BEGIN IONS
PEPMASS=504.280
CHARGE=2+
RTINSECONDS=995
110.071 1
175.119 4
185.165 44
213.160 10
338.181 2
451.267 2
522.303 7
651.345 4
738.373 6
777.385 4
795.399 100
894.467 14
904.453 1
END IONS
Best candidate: LVGSEALYR
Conf.: 0.99
Modifications: none
Theoretical neutral mass: 1006.5447 Da
Explained intensity: 99%
Peptide ends: one end was not made by the enzyme
Stretches of unproven order: none
Ion assignments:
175.119 → y1
338.181 → y2
451.267 → y3
522.303 → y4
651.345 → y5
738.373 → y6
795.399 → y7
894.467 → y8
213.160 → b2
777.385 → y7-H2O
185.165 → a2

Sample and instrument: Protease for the digest: trypsin.